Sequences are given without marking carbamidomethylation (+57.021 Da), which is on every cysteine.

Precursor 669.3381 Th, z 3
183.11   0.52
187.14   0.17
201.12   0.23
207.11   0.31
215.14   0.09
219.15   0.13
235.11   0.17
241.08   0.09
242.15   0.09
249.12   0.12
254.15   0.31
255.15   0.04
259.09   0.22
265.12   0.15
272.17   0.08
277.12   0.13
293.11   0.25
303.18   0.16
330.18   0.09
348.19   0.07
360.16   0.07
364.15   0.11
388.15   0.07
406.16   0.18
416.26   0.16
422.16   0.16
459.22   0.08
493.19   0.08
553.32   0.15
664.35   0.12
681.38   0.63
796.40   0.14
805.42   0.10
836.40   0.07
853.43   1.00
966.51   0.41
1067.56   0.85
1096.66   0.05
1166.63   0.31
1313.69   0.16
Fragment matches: 303.18 -> y2, 416.26 -> y3, 553.32 -> y4, 681.38 -> y5, 796.40 -> y6, 853.43 -> y7, 966.51 -> y8, 1067.56 -> y9, 1166.63 -> y10, 1313.69 -> y11, 201.12 -> b2, 664.35 -> y5-NH3, 836.40 -> y7-NH3, 183.11 -> b2-H2O, 254.15 -> b3-H2O, 187.14 -> internal-TI-CO, 207.11 -> internal-AY-CO, 215.14 -> internal-TI, 235.11 -> internal-AY, 241.08 -> internal-EE-H2O, 242.15 -> internal-LQ, 249.12 -> internal-EF-CO, 259.09 -> internal-EE, 265.12 -> internal-YE-CO, 277.12 -> internal-EF, 293.11 -> internal-YE, 330.18 -> internal-FVT-H2O, 348.19 -> internal-FVT, 364.15 -> internal-AYE, 388.15 -> internal-EEF-H2O, 406.16 -> internal-EEF, 422.16 -> internal-YEE, 493.19 -> internal-AYEE
Ranked matches:
1) VTAYEEFVTIGDQHLQR (firm, 99%)
Modified residues: none
Theoretical neutral mass: 2004.9905 Da
Bond coverage: 11 of 16
Source protein: Paraflagellar rod component (LMXM_09_1320, E9AMY4)
Precursor neutral mass: 2004.992 Da
Residues whose order the peaks leave open: V1-T2, A3-E6, Q16-R17

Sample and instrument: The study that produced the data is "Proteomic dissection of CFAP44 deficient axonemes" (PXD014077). organism=Leishmania mexicana MHOM/GT/2001/U1103. Conditions of this sample: strain: MHOM/GT/2001/U1103 Cas9 T7; material: flagellar skeletons (axonemes) of promastigotes; genotype: parental (Cas9 T7); extract: detergent- and salt-insoluble flagellar skeleton fraction. Protease: trypsin. Note that the data were acquired on Q Exactive with HCD fragmentation.